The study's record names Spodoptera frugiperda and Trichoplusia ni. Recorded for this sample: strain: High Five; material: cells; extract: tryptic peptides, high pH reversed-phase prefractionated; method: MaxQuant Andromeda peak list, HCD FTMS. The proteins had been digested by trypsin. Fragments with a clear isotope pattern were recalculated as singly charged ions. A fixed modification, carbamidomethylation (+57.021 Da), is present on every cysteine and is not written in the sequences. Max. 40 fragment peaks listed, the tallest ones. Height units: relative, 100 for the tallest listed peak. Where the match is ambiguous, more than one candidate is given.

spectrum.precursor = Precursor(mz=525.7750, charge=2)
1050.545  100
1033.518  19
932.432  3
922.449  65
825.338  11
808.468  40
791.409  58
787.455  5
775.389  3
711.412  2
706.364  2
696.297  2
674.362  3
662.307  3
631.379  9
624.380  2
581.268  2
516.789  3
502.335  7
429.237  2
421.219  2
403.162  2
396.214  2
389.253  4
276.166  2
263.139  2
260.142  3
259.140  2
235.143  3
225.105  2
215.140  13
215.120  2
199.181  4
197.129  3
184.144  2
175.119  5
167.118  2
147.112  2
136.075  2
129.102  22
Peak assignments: 175.12 y1 +R | 276.17 y2 +T | 389.25 y3 +I | 502.34 y4 +I | 631.38 y5 +E | 791.41 y6 +C | 396.21 y6^2+ | 922.45 y7 +M | 260.14 b2 +KM | 662.31 b5 +CEI | 775.39 b6 +I | 259.14 y2-NH3 | 1050.55 parent
Sequence: KMCEIITR
Estimated confidence: 0.99
PTMs: only the fixed ones | Chemical formula: C43H79N13O13S2 | Share of listed intensity explained: 63% | Bond coverage: 7 of 7 | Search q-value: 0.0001 | Observed mass: 1049.535 Da | Order not shown by the fragments: none